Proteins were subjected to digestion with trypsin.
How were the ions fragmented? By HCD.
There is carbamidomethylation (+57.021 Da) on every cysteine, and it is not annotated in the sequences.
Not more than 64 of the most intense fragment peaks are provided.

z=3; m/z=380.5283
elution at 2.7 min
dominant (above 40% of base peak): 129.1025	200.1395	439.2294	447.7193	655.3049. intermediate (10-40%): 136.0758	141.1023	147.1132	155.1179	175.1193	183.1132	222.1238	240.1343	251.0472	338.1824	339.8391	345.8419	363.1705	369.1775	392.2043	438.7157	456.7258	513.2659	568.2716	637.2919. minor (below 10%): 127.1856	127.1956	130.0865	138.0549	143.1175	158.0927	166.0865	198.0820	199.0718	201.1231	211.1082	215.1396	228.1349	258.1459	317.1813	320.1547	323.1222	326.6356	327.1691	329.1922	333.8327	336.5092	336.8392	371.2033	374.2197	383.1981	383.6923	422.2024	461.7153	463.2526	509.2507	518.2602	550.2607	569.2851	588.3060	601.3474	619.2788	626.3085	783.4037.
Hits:
1) NIEKSETYR, probability 0.99
Mods: none
Formula: C48H78N14O18
Calculated monoisotopic mass: 1138.5619 Da
Order not shown by the fragments: none
Peak assignments: y1+ at 175.1193, y2+ at 338.1824, y3+ at 439.2294, y4+ at 568.2716, y5+ at 655.3049, y6+ at 783.4037, y6++ at 392.2043, y7++ at 456.7258, y8++ at 513.2659, b2+ at 228.1349, y1-NH3+ at 158.0927, y3-NH3+ at 422.2024, y4-H2O+ at 550.2607, y5-H2O+ at 637.2919, y6-H2O++ at 383.1981, y6-NH3++ at 383.6923, y7-H2O++ at 447.7193, b2-NH3+ at 211.1082, a2+ at 200.1395, internal-EK-H2O at 240.1343, internal-EK at 258.1459, Imm-Y at 136.0758